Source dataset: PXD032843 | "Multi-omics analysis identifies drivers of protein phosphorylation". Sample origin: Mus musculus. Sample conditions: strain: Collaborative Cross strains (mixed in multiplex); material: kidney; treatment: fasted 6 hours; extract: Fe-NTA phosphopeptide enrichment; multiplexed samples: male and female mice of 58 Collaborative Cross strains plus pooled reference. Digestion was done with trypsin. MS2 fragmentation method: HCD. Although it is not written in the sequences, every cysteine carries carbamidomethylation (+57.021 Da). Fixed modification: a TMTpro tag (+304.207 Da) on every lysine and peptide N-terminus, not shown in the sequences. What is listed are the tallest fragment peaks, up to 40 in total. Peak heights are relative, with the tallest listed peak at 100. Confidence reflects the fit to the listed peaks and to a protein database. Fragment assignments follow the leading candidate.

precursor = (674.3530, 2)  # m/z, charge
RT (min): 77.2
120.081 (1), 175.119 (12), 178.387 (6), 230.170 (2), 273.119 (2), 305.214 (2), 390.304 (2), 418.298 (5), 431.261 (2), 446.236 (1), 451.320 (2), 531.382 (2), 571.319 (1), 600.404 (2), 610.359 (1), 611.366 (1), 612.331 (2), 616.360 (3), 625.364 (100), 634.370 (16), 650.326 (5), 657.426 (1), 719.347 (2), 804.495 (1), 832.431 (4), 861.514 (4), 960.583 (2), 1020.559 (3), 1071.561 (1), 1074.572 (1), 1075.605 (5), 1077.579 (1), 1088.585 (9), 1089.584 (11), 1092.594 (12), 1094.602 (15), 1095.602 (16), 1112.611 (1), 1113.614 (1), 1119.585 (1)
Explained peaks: 120.081 = imm(F) | 175.119 = y1 | 273.119 = y2-NH3 | 305.214 = cleaved tag | 390.304 = a1 | 418.298 = b1 | 446.236 = y4 | 531.382 = b2 | 600.404 = b3-H3PO4 | 625.364 = prec-H3PO4^2+ | 650.326 = y6 | 657.426 = b4-H3PO4 | 719.347 = y7-H3PO4 | 804.495 = b5-H3PO4 | 832.431 = y8-H3PO4 | 861.514 = b6-H3PO4 | 960.583 = b7-H3PO4 | 1075.605 = b8-H3PO4
Peptide: LLS(ph)GFGVDR (prob. 99%)
Mods: phosphorylation on S3
Precursor mass error: -0.4 ppm
Intensity explained: 58%
Backbone bonds with an ion: 5 of 8
Source protein: Tensin-1 (Tns1, E9Q0S6)
Position in protein: 614-622